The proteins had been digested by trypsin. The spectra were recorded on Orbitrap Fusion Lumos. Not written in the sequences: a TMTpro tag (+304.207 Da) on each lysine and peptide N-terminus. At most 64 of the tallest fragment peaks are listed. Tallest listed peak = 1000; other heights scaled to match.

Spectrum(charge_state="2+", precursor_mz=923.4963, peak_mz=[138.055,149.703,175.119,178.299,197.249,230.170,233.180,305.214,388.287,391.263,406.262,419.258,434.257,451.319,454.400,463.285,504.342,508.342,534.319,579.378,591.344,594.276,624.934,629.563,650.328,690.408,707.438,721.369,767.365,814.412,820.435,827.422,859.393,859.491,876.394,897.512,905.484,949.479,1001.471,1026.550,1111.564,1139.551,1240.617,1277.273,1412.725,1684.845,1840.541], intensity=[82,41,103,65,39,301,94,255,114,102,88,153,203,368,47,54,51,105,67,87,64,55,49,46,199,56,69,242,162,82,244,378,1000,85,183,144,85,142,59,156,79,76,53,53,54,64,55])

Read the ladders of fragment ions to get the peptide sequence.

Neutral mass 1844.978 Da (precursor m/z 923.4963, 2+).

y ladder, starting at 19.018 for water plus a proton, read from the C-terminus:
y1 451.319: +432.301 = K(+304.21)
y2 579.378: +128.059 = Q
y3 707.438: +128.060 = Q
y4 897.512: +190.074 = W(+3.99)
y5 1026.550: +129.038 = E
y ion 1412.725: +386.175 = an unresolved gap
MH+ minus the last y ion: 433.26 = E with the terminal +304.21

b ladder from the N-terminus, baseline proton = 1.007:
b1 434.257: +433.250 = E with the terminal +304.21
b3 650.328: +216.071 = a gap that may be D + T, or E + S (this step gives no order)
b4 721.369: +71.041 = A
b5 820.435: +99.066 = V
b6 949.479: +129.044 = E
b7 1139.551: +190.072 = W(+3.99)
(MH+ - H2O) less the final b ion: 688.42 = an unresolved gap

From these steps alone: E[gap 216.071]AVEW[Trp->Kynurenin]QQK.

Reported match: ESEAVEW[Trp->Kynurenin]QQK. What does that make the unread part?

216.071 Da is SE, whose residues add up to 216.075.
Whole peptide: calculated 1844.977 Da, measured 1844.978.

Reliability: 0.90
Ions assigned: y1 451.32, y2 579.38, y3 707.44, y4 897.51, y5 1026.55, y9 1412.73, b1 434.26, b3 650.33, b4 721.37, b5 820.44, b6 949.48, b7 1139.55, y3-NH3 690.41, a1 406.26, a7 1111.56, whole tag 305.21